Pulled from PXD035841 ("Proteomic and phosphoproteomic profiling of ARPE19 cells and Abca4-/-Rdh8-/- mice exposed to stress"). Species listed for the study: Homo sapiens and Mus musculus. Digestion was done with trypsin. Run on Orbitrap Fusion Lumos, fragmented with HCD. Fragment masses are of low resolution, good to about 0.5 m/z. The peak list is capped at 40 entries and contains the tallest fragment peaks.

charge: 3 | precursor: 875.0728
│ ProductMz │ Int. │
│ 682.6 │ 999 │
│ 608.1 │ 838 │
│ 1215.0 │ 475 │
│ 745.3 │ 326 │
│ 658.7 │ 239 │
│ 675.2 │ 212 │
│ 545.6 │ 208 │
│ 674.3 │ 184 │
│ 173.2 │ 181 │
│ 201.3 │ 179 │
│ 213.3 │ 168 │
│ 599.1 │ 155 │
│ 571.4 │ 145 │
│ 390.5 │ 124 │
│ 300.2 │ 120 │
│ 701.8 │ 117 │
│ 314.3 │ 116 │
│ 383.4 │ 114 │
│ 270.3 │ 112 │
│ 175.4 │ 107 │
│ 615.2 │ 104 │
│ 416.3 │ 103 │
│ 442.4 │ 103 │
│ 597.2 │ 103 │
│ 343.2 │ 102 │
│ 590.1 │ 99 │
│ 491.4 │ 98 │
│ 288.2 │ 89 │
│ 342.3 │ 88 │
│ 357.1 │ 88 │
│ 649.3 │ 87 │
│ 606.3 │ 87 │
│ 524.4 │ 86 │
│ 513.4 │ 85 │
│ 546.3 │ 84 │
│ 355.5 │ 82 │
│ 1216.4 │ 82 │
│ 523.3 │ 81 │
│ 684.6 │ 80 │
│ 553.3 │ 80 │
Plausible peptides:
#1 SLSMC[Carbamidomethyl]NLIMEETPDSGLAEEIQR (high, 90%)
Mods: carbamidomethylation on C5 | Calculated monoisotopic mass: 2622.1975 Da | Explained intensity: 47% | Bonds covered: 9 of 22 | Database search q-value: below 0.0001
Assignments: 175.4 = y1+ | 416.3 = y3+ | 545.6 = y4+ | 674.3 = y5+ | 745.3 = y6+ | 1215.0 = y11+ | 608.1 = y11++ | 658.7 = y12++ | 201.3 = b2+ | 288.2 = b3+ | 599.1 = y11-H2O++ | 270.3 = b3-H2O+ | 1216.4 = b22-H2O++ | 173.2 = a2+